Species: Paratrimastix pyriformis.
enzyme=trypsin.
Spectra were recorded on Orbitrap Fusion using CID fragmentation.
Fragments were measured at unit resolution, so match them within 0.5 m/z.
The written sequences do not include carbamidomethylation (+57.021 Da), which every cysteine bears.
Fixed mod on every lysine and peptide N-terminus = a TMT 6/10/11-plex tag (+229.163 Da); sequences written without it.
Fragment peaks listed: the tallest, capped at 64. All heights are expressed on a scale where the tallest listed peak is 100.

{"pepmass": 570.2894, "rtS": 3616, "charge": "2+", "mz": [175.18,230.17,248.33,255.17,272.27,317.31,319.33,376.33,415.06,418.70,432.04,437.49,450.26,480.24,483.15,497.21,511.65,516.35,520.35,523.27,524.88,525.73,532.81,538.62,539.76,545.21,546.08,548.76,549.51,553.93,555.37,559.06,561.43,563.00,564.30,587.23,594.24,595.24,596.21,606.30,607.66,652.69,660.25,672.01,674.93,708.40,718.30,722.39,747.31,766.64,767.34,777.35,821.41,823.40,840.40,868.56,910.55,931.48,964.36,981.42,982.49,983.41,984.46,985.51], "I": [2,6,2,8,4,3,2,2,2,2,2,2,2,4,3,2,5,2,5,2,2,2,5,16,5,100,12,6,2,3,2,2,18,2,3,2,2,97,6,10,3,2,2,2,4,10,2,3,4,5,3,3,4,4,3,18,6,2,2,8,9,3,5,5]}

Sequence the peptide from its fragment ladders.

Neutral mass 1138.564 Da (precursor m/z 570.2894, 2+).

For the y series, read from the C-terminus and start from water plus a proton (19.018):
y1 175.18: +156.16 = R
y2 272.27: +97.09 = P
y4 545.21: +272.94 = a gap that fits C(+57.02) + L/I, or S + W (order open)
y5 660.25: +115.04 = D
y6 823.40: +163.15 = Y
From the last y ion to the intact peptide (MH+): 316.17 = S with the terminal +229.16

In the b series, reading runs from the N-terminus and begins at a proton (1.007):
b1 317.31: +316.30 = S with the terminal +229.16
b2 480.24: +162.93 = Y
b3 595.24: +115.00 = D
b4 708.40: +113.16 = L/I
b5 868.56: +160.16 = C(+57.02)
The gap from the last b ion to the whole peptide (MH+, less water) is 253.00, which corresponds to a gap that fits P + R (order open)

The matched sequence, SYDICPR, has a theoretical mass of 1138.564 Da. The masses do not tell L from I, so that choice is not read from the ladders.

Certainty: 99%
What each peak is: y4+ at 545.21, b3+ at 595.24, b5+ at 868.56, parent-H2O++ at 561.43, y4+ iso1 at 546.08, b4+ at 708.40, y2-NH3+ at 255.17, b3+ iso1 at 596.21, y2+ at 272.27, b2+ at 480.24, y6+ at 823.40, b1+ at 317.31, y5+ at 660.25, y1+ at 175.18